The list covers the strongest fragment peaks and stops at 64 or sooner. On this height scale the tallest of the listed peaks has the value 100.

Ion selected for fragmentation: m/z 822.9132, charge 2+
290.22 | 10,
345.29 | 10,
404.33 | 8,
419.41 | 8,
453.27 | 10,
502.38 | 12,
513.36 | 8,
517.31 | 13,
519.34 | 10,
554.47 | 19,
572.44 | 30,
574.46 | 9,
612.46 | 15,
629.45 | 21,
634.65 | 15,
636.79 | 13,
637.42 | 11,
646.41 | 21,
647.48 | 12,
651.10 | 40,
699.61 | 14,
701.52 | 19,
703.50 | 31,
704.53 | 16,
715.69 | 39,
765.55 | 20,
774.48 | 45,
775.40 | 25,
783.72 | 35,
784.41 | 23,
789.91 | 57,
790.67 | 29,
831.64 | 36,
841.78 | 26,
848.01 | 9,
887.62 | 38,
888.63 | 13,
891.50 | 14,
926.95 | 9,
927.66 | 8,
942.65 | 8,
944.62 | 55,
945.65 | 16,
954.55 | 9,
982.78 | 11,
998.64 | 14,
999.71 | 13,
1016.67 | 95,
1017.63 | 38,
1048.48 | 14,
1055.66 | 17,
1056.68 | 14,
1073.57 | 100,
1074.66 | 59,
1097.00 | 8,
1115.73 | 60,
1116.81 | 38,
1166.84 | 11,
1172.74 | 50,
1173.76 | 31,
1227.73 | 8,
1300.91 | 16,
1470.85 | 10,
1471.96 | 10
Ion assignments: [(290.22, "y2"), (404.33, "y3"), (517.31, "y4"), (703.50, "y5"), (831.64, "y6"), (944.62, "y7"), (1073.57, "y8"), (1172.74, "y9"), (1300.91, "y10"), (651.10, "y10++"), (715.69, "y11++"), (345.29, "b3"), (572.44, "b5"), (701.52, "b6"), (942.65, "b8"), (1470.85, "b12"), (1055.66, "y8-H2O"), (554.47, "b5-H2O"), (704.53, "y5 13C"), (945.65, "y7 13C"), (1056.68, "y8-H2O 13C"), (1074.66, "y8 13C"), (1173.76, "y9 13C"), (1471.96, "b12 13C")]
Candidate: TNEKVELQE(cam)LNDR
Confidence in the match: 45%
Close rivals: TNEKVE(cam)LQELNDR 15%
Measured neutral mass: 1643.812 Da

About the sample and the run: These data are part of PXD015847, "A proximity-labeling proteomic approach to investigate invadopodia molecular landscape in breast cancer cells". Biological source: Homo sapiens. Recorded for this sample: strain: MDA-MB-231; material: cells; extract: avidin pulldown of biotinylated proteins. The protein sample was treated with trypsin for digestion. Measurements were performed with LTQ Orbitrap Velos as the instrument. Expect fragment mass errors of up to 0.5 m/z.